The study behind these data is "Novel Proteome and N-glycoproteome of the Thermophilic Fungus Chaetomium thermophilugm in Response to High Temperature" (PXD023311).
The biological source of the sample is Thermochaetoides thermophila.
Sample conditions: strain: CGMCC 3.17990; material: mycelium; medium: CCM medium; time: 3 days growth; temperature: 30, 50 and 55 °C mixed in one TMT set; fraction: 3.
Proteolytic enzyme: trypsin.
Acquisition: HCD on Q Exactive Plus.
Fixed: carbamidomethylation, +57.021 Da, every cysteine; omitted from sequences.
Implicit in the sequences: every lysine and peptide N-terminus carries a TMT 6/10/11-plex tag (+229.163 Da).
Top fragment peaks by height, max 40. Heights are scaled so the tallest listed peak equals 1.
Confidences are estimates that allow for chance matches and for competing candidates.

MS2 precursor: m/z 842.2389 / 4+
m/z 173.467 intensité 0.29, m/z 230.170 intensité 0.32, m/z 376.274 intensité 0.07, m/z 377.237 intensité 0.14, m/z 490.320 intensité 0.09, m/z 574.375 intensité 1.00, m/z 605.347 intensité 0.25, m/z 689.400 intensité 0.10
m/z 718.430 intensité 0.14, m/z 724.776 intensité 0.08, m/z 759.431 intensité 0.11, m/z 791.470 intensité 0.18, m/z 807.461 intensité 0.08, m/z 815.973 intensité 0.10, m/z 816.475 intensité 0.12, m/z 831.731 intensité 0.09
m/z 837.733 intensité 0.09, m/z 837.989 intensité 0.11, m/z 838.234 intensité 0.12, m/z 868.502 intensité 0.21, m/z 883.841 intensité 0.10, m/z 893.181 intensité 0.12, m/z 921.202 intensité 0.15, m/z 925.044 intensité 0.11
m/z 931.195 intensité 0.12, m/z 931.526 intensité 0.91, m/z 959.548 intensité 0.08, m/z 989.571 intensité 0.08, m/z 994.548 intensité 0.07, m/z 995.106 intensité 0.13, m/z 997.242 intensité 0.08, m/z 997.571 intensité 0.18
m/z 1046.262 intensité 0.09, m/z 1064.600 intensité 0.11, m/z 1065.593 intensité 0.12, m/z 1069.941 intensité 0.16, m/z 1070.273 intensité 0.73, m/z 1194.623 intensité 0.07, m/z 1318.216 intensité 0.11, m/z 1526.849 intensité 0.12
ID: FIDIFEAEAIKIEEAAAKDPTK - confident
Theoretical neutral mass: 3364.9305 Da
Precursor error: -1.2 ppm
Explained intensity: 70%
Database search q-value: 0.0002
From protein: GMP synthase [glutamine-hydrolyzing] (CTHT_0036600, G0S7K1)
Protein positions: 313-334
Ion assignments: 376.274 (y_1+ +K), 574.375 (y_3+ +PT), 689.400 (y_4+ +D), 759.431 (y_10++), 815.973 (y_11++ +I), 724.776 (y_14+++ +AIK), 791.470 (y_16+++ +AE), 921.202 (y_19+++ +IFE), 959.548 (y_20+++ +D), 997.242 (y_21+++ +I), 377.237 (b_1+ +F), 490.320 (b_2+ +I), 605.347 (b_3+ +D), 718.430 (b_4+ +I), 994.548 (b_6+ +FE), 1194.623 (b_8+ +AE), 868.502 (b_11++ +AIK), 925.044 (b_12++ +I), 989.571 (b_13++ +E), 893.181 (b_18+++), 931.526 (b_19+++ +D), 807.461 (y_11-NH3++), 837.733 (prec-H2O++++), 837.989 (prec-NH3++++), 230.170 (cleaved tag), 816.475 (y_11++ 13C), 838.234 (prec-NH3++++ 13C), 997.571 (y_21+++ 13C)